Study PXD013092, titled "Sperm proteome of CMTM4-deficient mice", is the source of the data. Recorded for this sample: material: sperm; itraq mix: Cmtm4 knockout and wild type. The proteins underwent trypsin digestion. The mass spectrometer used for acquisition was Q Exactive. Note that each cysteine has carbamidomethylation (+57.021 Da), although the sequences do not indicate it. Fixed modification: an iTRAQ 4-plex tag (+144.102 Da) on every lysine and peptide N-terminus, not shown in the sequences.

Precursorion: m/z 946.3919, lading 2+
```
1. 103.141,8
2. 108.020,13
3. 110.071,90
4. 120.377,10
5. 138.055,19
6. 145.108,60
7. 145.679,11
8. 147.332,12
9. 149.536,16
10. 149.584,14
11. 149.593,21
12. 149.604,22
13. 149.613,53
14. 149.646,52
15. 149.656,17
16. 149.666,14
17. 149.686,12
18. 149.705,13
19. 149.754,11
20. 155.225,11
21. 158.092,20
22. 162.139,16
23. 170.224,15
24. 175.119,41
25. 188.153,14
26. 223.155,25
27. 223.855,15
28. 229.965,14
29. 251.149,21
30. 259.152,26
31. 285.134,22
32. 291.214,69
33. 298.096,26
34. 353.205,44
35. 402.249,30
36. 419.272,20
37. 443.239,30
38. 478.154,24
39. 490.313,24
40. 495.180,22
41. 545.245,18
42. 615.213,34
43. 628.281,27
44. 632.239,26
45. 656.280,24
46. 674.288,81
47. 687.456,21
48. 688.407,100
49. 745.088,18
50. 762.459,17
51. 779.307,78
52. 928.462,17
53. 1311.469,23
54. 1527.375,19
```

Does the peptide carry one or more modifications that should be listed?
No, there is none to report.

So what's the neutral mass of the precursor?
In daltons, 1890.769, from (m/z − 1.00728) × 2.

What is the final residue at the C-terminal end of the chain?
Arginine (R).

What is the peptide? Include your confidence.
AHLDCEQDFHCCR
Conf.: 0.99
Other contenders: none in contention

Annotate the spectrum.
Imm-H (110.071), whole tag (145.108), y1-17 (158.092), y1 (175.119), a1 (188.153), b2 (353.205), y3-17 (478.154), y3 (495.180), y4-17 (615.213), y4 (632.239), y5 (779.307), y9 (1311.469)